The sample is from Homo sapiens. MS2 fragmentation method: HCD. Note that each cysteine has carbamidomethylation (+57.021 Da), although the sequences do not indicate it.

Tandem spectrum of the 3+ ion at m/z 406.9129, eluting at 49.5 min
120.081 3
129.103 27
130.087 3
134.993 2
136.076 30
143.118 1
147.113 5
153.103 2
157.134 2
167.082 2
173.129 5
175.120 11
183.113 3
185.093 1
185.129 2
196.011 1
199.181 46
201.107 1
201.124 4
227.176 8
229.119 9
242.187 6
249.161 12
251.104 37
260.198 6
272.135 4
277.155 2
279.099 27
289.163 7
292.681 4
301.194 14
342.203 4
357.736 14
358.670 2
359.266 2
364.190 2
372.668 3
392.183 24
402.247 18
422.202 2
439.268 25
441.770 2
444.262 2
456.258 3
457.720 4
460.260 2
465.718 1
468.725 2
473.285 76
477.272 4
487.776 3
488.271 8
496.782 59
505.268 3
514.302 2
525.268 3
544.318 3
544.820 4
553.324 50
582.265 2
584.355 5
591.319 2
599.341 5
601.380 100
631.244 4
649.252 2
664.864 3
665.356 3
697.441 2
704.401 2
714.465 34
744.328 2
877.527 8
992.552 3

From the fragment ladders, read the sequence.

Precursor m/z 406.9129, charge 3+, neutral mass 1217.717 Da.

y series, read from the C-terminus, starting from water plus a proton (19.018):
y1 175.120: +156.102 = R
y2 289.163: +114.043 = N
y3 402.247: +113.084 = L/I
y4 473.285: +71.038 = A
y5 601.380: +128.095 = K
y6 714.465: +113.085 = L/I
y7 877.527: +163.062 = Y
y8 992.552: +115.025 = D
Last y -> MH+ (whole peptide): 226.17 = possibly L/I + L/I

b ladder (N-terminus first), start = proton (1.007):
b2 227.176: +226.169 = possibly L/I + L/I
b3 342.203: +115.027 = D
b4 505.268: +163.065 = Y

Putting the steps together: {226.169}DYLKALNR. This is not a full sequence. Read L as L or I.

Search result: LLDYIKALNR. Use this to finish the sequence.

The gap of 226.169 is LL, calculated 226.168.
Calculated mass 1217.713 Da; observed 1217.717 Da.

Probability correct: 99%
Ions assigned:
y1 +R	175.120
y2 +N	289.163
y3 +L	402.247
y4 +A	473.285
y5 +K	601.380
y5++	301.194
y6 +I	714.465
y6++	357.736
y7 +Y	877.527
y7++	439.268
y8 +D	992.552
y8++	496.782
y9++ +L	553.324
b2 +LL	227.176
b3 +D	342.203
b4 +Y	505.268
y2-NH3	272.135
y4-NH3	456.258
y5-NH3	584.355
y5-NH3++	292.681
y6-NH3	697.441
y8-H2O++	487.776
y8-NH3++	488.271
y9-H2O++	544.318
b9-NH3++	514.302
a2	199.181
a4	477.272
int. AL-CO	157.134
int. AL	185.129
int. LD-CO	201.124
int. LD	229.119
int. IK	242.187
int. YI-CO	249.161
int. DY-CO	251.104
int. YI	277.155
int. DY	279.099
int. LDY	392.183
immonium Y	136.076
y9-H2O++ isotope	544.820